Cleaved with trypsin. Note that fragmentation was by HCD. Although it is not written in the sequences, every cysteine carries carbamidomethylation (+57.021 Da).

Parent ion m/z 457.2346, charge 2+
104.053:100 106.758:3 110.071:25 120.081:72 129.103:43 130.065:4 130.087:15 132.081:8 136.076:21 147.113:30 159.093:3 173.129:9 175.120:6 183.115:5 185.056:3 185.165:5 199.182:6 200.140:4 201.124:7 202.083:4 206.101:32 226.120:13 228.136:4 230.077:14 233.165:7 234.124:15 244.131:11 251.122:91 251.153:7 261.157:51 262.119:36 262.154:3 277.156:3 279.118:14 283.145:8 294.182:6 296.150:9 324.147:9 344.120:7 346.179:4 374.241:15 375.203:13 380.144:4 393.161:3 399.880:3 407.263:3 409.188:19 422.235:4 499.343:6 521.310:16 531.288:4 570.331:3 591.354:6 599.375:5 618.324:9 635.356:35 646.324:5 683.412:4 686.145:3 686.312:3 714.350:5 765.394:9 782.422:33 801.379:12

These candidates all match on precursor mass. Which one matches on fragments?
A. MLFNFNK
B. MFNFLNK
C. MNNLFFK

Candidate B: MFNFLNK. b and y ion matches: 3 for A, 8 for B and 3 for C.

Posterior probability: 99%
Fragment matches: 104.05 = imm. M; 120.08 = imm. F; 129.10 = y1-H2O; 130.09 = y1-NH3; 147.11 = y1; 200.14 = int LN-CO; 228.14 = int LN; 234.12 = int FN-CO; 244.13 = y2-NH3; 251.12 = a2; 261.16 = y2; 262.12 = int FN; 279.12 = b2; 374.24 = y3; 375.20 = int NFL; 393.16 = b3; 409.19 = int FNF; 521.31 = y4; 618.32 = y5-NH3; 635.36 = y5; 765.39 = y6-NH3; 782.42 = y6